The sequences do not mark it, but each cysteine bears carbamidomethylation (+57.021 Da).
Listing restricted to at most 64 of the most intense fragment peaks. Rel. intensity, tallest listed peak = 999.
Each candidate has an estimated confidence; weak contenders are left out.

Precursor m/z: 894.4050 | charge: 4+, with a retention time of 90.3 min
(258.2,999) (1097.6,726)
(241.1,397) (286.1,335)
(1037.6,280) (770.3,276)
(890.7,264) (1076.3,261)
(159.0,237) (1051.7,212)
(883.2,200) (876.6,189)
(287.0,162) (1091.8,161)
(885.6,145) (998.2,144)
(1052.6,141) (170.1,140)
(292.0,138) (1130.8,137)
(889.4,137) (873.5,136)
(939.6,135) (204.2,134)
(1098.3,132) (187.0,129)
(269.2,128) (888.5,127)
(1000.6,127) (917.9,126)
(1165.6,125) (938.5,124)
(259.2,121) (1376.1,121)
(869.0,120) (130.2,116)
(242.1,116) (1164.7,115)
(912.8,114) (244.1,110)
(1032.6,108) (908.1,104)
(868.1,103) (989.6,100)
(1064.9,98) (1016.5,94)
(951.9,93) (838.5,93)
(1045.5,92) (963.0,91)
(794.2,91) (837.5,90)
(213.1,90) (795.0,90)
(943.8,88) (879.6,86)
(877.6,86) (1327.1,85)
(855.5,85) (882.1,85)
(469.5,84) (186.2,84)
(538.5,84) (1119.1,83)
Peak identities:
  258.2 a2
  1097.6 y27(3+)
  286.1 b2
  1076.3 b17(2+)
  159.0 immonium W
  1051.7 y9
  876.6 b13(2+)
  1052.6 y9 13C
  204.2 y2
  938.5 y8
  1376.1 y23(2+)
  130.2 y1-NH3
  1164.7 y10
  912.8 y16(2+)
  837.5 y7
  1327.1 y22(2+)
  186.2 y2-H2O
Best candidate: WVYQM(ox)TPHDEWDFDGINEMILTDQKFDGK
Confidence: 75%
Also possible: WVYQMTPHDEWDFDGINEM(ox)ILTDQKFDGK (15%)
The site of the modification is ambiguous.
Observed mass: 3573.591 Da

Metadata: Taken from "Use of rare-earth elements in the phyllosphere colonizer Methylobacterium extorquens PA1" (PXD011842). Sample origin: Methylorubrum extorquens PA1. Sample details: strain: PA1; material: bacterial cells; setting: in planta (Arabidopsis thaliana phyllosphere). Digested with trypsin. MS instrument: Orbitrap Fusion | fragmentation: HCD. MS2 resolution: low (0.5 m/z tolerance).